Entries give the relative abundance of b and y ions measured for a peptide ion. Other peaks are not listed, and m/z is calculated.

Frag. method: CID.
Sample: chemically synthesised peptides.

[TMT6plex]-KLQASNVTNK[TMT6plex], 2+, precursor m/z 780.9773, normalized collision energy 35
358.2652 3 b1
376.2757 38 y1
471.3492 35 b2
481.7770 5 y7²⁺
485.7978 5 b7²⁺
490.3187 30 y2
545.8063 8 y8²⁺
591.3663 65 y3
593.3431 14 b9²⁺
599.4078 54 b3
602.3484 14 y9²⁺
670.4449 22 b4
690.4348 32 y4
757.4769 100 b5
804.4777 22 y5
871.5199 24 b6
891.5097 35 y6
962.5468 27 y7
970.5883 57 b7
1071.6360 14 b8
1090.6053 38 y8
1185.6790 27 b9
1203.6895 32 y9

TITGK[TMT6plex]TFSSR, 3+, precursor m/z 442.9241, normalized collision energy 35
175.1190 3 y1
215.1390 16 b2
316.1867 3 b3
349.1830 11 y3
365.7367 16 b5²⁺
373.2082 1 b4
416.2605 10 b6²⁺
477.7821 3 y6²⁺
489.7947 11 b7²⁺
496.2514 7 y4
506.2929 14 y7²⁺
556.8167 100 y8²⁺
576.8267 3 b9²⁺
597.2991 10 y5
613.3588 1 y9²⁺

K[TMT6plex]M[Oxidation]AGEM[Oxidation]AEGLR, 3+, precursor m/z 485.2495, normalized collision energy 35
173.1159 3 y3²⁺
175.1190 16 y1
253.1539 16 b2²⁺
288.6725 29 b3²⁺
317.1832 37 b4²⁺
345.2245 46 y3
346.6734 30 y6²⁺
381.7045 83 b5²⁺
411.1947 14 y7²⁺
439.7055 32 y8²⁺
455.2222 100 b6²⁺
474.2671 44 y4
475.2240 68 y9²⁺
490.7408 1 b7²⁺
505.3006 49 b2
545.3042 60 y5
548.7417 5 y10²⁺
555.2621 73 b8²⁺
576.3377 27 b3
583.7728 14 b9²⁺
633.3591 7 b4
640.3148 38 b10²⁺
692.3396 63 y6
762.4017 10 b5
821.3822 23 y7
878.4036 10 y8
949.4407 12 y9